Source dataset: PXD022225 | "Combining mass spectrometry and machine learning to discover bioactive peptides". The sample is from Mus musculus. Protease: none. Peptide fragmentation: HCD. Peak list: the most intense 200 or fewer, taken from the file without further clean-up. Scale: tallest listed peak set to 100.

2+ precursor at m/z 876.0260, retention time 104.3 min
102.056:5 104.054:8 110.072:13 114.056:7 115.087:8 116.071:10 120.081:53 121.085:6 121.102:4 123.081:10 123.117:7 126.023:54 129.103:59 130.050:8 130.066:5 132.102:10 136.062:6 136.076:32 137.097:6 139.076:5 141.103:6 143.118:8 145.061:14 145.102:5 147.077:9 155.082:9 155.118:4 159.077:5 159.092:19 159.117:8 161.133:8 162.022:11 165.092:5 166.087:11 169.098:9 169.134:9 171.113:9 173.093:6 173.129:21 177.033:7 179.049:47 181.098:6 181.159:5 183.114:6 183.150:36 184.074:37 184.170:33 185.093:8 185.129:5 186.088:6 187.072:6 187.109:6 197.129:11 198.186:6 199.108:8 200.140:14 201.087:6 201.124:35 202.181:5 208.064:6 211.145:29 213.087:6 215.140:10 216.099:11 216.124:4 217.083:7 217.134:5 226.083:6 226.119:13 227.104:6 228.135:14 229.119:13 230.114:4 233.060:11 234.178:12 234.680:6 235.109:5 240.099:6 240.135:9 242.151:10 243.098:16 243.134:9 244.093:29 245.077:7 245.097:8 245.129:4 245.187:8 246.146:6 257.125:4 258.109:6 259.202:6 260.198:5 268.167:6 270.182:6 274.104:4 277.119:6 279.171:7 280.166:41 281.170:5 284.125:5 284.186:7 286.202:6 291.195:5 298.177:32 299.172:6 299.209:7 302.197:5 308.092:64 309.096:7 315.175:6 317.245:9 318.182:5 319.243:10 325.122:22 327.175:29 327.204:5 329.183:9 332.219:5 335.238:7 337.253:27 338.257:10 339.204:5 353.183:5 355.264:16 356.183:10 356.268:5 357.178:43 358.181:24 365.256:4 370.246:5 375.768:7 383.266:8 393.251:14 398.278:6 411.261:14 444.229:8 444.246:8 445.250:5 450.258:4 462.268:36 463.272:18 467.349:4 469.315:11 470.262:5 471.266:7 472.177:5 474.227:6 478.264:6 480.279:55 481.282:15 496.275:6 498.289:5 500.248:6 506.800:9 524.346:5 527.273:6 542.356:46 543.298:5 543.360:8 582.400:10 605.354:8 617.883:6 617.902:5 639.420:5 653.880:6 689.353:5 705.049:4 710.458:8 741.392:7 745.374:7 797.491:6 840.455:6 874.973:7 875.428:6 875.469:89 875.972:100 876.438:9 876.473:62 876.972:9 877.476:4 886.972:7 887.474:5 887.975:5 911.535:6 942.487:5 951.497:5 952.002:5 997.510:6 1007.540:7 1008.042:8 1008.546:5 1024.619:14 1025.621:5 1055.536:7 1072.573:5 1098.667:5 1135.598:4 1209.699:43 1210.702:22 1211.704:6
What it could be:
#1 AKVAVLGASGGIGQPLSLL, probability 0.90
Modified residues: none; Formula: C79H139N21O23; Theoretical neutral mass: 1750.0353 Da; Error: +1.2 ppm; Cleavages seen: 15 of 18; From protein: Malate dehydrogenase, mitochondrial (Mdh2, P08249); Taxon: Mus musculus; Order not fixed by the main ion series: A1-K2, G13-Q14
Fragment ions:
m/z 542.356: y5
m/z 1209.699: b14
m/z 1210.702: b14 13C
m/z 200.140: b2
m/z 1024.619: b12
m/z 469.315: b5
m/z 132.102: y1
m/z 582.400: b6
m/z 245.187: y2
m/z 605.354: b14^2+
m/z 543.360: y5 13C
m/z 710.458: b8
m/z 299.209: b3
m/z 797.491: b9
m/z 653.880: b15^2+
m/z 183.114: b2-NH3
m/z 911.535: b11
m/z 1211.704: b14 13C2
m/z 332.219: y3
m/z 370.246: b4
m/z 524.346: y5-H2O
m/z 639.420: b7
m/z 1025.621: b12 13C